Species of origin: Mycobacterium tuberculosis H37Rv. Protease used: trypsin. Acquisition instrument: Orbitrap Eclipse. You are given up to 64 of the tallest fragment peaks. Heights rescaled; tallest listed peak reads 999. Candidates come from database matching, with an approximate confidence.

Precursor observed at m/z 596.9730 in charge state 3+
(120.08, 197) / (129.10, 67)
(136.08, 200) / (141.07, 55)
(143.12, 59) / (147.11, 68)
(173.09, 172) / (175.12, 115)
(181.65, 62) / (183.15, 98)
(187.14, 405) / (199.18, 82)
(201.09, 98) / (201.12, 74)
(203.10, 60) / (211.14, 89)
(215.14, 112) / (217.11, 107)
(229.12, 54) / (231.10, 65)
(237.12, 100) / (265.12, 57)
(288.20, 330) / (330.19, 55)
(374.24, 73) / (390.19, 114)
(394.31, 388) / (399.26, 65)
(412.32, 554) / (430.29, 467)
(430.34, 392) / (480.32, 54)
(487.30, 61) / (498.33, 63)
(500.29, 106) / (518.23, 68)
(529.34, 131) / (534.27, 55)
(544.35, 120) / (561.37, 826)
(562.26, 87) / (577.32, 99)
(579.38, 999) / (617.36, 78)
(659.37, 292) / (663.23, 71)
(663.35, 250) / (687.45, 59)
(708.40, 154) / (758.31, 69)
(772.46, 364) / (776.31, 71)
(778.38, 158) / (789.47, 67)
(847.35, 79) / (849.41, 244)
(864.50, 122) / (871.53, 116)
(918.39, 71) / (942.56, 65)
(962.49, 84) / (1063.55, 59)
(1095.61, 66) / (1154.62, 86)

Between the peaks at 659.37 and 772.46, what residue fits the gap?
The peaks are 113.09 apart, matching leucine or isoleucine (L/I) with residue mass 113.08.

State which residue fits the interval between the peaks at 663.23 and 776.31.
The residue matching the gap of 113.08 is leucine or isoleucine (L/I), residue mass 113.08.

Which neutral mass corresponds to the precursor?
1787.897 Da, the result of (m/z minus 1.00728) times 3.

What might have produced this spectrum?
TEMADDLAAVLDGLGVAK
Reliability: very high
Other candidates: -

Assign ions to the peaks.
mz,ion
129.10,y1-H2O
147.11,y1
201.12,y2-NH3
203.10,a2
231.10,b2
330.19,y7^2+
374.24,y4
544.35,y6
659.37,y7
663.23,b6
758.31,b7-H2O
772.46,y8
776.31,b7
847.35,b8
871.53,y9
918.39,b9
942.56,y10

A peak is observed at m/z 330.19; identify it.
The peak at m/z 330.19 comes from y7^2+, that is, the last 7 residues (DGLGVAK), charge 2+.

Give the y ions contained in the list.
y1, y4, y6, y7, y8, y9 and y10.